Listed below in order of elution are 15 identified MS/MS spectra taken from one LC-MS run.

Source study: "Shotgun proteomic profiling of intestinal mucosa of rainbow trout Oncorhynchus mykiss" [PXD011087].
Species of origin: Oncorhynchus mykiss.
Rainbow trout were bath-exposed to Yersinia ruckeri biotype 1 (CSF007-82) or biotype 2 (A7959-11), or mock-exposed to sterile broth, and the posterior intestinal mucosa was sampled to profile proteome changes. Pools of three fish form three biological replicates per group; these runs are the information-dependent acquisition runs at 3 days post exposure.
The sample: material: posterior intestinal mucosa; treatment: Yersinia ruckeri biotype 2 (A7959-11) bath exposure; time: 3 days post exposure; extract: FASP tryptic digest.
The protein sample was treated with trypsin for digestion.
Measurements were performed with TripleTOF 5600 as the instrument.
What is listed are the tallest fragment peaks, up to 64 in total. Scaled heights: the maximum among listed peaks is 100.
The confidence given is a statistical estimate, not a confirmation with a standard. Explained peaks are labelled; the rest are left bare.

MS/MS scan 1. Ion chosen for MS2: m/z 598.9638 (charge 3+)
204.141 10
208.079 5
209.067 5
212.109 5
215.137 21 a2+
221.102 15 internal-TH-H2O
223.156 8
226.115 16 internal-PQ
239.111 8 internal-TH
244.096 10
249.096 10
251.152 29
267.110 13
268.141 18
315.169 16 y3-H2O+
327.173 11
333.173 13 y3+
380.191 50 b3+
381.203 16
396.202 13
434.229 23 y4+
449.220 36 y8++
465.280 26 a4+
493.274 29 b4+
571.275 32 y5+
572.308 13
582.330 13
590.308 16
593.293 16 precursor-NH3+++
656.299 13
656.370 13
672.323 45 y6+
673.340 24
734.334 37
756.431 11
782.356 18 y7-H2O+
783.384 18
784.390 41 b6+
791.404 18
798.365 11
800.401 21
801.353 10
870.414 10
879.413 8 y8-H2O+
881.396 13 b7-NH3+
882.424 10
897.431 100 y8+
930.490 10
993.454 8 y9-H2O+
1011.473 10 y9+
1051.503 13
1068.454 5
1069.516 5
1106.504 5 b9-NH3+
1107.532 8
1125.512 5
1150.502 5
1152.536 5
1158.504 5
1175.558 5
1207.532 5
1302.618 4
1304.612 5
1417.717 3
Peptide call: IEHLYQNPQTHTEGK
Conf.: confident
Competing matches: none found

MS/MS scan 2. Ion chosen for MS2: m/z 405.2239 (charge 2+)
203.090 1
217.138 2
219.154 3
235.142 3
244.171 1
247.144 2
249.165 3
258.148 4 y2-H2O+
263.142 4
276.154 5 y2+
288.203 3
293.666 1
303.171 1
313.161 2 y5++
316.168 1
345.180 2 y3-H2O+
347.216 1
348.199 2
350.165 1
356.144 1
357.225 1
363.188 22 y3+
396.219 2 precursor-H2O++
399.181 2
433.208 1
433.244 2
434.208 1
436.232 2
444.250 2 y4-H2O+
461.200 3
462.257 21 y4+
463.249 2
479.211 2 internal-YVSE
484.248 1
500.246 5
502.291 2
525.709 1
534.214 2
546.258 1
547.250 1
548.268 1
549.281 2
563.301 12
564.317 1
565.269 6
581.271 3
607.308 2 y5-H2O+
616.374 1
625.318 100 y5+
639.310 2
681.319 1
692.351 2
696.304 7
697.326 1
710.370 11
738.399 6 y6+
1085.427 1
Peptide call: ALYVSEK
Conf.: confident
Competing matches: none found

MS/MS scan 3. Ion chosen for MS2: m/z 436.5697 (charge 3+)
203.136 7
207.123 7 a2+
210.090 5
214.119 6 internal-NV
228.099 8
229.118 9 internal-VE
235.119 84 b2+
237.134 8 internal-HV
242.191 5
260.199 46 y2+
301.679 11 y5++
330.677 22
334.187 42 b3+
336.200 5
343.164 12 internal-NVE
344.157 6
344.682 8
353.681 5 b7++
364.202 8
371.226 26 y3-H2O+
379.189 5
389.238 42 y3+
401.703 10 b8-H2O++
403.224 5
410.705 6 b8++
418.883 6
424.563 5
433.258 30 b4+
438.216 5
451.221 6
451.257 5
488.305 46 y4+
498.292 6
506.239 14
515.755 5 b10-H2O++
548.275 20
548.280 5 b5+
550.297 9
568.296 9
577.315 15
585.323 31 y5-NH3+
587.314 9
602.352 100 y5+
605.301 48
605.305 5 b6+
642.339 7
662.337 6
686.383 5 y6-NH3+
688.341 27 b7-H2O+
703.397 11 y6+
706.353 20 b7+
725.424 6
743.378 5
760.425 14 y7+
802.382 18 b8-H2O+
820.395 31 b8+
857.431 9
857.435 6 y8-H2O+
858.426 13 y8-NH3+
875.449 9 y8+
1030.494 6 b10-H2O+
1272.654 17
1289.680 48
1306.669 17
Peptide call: PHVVDGTNVELK
Conf.: probable
Competing matches: none found

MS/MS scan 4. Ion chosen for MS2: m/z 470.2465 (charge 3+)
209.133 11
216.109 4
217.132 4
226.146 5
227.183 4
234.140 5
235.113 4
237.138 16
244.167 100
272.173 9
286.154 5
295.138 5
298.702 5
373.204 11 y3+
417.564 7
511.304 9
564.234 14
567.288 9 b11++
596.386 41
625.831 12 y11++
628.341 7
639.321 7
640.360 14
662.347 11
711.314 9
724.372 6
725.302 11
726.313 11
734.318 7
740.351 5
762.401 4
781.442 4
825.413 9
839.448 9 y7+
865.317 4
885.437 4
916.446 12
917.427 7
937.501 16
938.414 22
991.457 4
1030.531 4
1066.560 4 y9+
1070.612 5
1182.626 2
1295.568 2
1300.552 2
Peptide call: ASPSQVVMVHPEK
Conf.: probable
Competing matches: none found

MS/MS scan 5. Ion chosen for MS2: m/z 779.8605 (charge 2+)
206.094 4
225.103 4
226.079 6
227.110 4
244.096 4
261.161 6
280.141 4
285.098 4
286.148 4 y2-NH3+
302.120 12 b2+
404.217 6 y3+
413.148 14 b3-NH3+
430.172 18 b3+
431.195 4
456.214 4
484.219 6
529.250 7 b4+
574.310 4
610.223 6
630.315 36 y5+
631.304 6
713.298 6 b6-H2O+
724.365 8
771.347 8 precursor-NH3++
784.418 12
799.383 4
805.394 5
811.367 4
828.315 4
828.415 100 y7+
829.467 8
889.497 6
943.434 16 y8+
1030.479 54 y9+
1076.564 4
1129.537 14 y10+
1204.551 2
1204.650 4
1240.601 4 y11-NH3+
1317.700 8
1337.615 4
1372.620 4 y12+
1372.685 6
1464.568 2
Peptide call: WDQVSDPTPETQR
Conf.: confident
Competing matches: none found

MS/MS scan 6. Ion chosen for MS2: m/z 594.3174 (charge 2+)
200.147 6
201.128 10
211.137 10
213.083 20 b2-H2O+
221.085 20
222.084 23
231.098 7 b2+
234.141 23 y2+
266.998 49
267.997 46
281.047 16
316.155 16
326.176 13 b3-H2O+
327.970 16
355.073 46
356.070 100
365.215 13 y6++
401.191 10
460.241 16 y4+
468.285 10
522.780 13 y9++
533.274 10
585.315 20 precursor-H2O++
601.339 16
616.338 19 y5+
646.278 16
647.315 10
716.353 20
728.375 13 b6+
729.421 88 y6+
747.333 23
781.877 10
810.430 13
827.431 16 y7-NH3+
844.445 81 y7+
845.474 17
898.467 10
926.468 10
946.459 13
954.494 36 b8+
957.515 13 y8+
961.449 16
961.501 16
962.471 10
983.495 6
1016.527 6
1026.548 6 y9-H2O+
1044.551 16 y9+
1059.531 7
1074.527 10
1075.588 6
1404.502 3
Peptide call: [Acetyl]-TSIDIRPESK
Conf.: confident
Competing matches: none found

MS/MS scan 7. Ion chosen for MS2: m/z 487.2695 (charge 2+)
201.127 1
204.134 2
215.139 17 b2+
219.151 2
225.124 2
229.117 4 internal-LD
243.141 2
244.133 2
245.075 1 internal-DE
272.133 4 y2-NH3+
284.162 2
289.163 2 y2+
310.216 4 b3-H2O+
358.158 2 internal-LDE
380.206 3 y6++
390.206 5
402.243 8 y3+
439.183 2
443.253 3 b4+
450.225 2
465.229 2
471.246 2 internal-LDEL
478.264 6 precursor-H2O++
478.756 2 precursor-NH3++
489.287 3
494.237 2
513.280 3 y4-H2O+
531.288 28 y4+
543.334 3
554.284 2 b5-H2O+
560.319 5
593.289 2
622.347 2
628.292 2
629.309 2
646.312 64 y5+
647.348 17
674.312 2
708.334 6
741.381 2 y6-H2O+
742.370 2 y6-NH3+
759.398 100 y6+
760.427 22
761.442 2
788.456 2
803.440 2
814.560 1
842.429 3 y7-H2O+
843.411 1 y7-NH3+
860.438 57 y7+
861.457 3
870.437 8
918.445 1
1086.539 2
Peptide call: LTLDELNR
Conf.: confident
Competing matches: none found

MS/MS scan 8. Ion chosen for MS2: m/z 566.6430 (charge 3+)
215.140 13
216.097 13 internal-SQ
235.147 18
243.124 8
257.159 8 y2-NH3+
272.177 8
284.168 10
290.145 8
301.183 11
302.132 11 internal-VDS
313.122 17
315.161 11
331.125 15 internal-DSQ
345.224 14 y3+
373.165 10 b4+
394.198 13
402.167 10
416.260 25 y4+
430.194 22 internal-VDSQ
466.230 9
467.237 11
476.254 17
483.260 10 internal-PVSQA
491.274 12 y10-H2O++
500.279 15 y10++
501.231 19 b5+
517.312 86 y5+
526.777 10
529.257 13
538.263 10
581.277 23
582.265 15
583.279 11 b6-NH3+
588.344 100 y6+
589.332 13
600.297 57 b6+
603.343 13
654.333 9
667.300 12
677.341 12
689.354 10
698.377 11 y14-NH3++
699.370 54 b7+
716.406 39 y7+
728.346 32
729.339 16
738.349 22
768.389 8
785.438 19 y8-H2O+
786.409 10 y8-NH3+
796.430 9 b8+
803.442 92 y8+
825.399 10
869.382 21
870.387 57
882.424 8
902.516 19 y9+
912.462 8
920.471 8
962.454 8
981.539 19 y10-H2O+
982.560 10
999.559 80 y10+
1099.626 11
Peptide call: AVDSQVVPVSQATAAVR
Conf.: confident
Competing matches: none found

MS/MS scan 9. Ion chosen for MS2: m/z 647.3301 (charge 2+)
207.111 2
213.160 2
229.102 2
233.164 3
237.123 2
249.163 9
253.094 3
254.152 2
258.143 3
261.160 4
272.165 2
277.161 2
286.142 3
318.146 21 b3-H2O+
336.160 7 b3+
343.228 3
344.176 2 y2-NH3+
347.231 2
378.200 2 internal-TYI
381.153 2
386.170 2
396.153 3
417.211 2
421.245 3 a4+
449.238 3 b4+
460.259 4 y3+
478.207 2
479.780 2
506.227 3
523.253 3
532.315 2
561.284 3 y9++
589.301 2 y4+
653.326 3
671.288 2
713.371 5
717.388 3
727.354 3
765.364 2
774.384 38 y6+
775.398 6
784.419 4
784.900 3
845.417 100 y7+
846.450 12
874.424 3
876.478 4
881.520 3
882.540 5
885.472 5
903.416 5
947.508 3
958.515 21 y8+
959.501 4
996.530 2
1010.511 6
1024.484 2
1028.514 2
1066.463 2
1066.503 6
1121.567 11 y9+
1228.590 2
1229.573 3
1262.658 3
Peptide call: ATYIAGQEVWR
Conf.: confident
Competing matches: none found

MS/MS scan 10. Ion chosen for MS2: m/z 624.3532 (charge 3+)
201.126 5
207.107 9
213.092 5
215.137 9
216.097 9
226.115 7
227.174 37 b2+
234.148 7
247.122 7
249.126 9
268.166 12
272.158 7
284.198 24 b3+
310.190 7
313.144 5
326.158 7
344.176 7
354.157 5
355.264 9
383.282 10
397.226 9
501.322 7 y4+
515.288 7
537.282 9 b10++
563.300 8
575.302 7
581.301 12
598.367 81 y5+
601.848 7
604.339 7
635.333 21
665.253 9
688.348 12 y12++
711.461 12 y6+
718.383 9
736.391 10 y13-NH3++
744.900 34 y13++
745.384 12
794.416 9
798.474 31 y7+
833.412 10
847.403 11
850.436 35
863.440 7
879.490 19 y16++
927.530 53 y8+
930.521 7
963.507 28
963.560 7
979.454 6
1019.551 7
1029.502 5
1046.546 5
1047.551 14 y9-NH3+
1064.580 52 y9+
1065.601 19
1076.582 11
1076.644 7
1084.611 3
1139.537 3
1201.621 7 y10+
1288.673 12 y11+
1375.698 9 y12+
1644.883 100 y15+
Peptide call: LLGVLSSHHESIPVINR
Conf.: confident
Competing matches: none found

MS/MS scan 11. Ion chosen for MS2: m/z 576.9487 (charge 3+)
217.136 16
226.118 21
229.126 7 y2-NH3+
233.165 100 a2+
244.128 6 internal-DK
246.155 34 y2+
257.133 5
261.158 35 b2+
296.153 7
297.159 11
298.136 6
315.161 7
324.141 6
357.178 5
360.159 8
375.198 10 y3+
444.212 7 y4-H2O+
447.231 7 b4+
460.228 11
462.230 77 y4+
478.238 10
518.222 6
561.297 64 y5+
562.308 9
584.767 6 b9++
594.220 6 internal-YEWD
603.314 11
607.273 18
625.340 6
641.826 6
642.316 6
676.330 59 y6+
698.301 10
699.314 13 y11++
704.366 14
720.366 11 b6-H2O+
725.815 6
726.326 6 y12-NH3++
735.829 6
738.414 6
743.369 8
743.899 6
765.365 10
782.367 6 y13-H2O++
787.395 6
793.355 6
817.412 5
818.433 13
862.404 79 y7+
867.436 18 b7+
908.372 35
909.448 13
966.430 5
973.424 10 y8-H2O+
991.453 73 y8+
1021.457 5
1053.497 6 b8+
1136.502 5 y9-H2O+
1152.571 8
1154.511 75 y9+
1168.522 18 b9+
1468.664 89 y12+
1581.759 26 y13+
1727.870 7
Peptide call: FLADKYEWDVSEAR
Conf.: confident
Competing matches: none found

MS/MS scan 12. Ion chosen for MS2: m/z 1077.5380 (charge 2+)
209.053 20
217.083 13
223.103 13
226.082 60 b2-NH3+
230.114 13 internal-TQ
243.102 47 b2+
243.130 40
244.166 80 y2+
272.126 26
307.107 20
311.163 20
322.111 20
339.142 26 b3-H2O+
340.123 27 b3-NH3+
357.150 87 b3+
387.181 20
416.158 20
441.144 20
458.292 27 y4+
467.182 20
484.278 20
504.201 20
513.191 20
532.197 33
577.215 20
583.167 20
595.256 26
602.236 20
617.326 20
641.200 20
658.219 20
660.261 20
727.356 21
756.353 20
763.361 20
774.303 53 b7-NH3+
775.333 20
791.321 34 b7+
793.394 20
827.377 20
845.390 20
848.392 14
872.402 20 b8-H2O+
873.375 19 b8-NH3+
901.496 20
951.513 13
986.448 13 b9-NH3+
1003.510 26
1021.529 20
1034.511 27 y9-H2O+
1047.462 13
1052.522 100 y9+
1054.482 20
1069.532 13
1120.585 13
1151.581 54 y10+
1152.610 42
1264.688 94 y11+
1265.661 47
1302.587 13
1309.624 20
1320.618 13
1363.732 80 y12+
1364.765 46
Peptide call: NQNYDGVVLVTQSYDTLPK
Conf.: probable
Competing matches: none found

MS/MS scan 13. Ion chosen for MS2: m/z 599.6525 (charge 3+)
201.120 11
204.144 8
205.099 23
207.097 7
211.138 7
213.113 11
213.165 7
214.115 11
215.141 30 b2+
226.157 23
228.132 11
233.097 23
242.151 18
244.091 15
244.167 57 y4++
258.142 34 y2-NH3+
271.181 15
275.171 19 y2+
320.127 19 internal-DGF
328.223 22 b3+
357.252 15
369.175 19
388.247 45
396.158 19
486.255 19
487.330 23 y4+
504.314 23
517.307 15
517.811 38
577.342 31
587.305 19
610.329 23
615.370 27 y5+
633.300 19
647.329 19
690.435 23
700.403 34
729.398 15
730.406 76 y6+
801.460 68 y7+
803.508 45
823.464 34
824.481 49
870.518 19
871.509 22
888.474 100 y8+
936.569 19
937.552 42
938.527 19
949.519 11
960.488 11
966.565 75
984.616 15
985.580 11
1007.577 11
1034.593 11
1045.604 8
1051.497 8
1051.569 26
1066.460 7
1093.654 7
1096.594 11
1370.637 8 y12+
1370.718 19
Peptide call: TLLVDGFYSADQVLQK
Conf.: confident
Competing matches: none found

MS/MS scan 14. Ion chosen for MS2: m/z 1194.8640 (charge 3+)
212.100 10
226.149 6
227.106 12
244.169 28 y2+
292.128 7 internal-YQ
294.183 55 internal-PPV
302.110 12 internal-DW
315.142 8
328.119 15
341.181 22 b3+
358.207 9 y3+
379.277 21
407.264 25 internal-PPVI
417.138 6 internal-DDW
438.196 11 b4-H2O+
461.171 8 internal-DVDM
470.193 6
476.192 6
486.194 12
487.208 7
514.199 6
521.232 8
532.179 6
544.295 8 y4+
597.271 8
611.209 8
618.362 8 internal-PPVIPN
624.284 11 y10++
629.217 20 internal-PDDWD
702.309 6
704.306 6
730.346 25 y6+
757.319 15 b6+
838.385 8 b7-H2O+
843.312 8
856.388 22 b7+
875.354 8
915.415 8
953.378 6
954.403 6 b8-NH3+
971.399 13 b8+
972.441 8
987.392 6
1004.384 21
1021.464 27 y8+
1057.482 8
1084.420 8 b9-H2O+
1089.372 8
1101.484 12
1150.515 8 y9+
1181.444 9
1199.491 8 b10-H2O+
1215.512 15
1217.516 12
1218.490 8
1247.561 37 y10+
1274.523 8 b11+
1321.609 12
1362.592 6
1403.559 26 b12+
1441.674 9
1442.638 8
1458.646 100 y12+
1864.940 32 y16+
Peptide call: KPDDWDVDMDGEWEPPVIPNPEYQGEWNPK
Conf.: confident
Competing matches: none found

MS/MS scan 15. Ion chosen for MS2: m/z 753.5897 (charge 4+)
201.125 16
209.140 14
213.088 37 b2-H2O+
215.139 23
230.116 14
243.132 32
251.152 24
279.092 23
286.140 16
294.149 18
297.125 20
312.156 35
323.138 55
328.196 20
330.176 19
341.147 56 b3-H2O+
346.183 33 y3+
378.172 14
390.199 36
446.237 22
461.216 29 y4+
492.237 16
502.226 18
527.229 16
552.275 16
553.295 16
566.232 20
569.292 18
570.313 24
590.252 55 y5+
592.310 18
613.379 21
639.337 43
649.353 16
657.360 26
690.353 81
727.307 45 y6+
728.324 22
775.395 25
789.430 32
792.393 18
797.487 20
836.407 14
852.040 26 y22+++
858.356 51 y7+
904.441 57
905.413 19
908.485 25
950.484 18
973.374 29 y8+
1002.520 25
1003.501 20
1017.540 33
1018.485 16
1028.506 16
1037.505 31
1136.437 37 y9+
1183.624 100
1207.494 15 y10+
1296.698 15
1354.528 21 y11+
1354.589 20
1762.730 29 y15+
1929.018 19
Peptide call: ETQVGMYDVILHVGDFAYDMHEDNGR
Conf.: probable
Competing matches: none found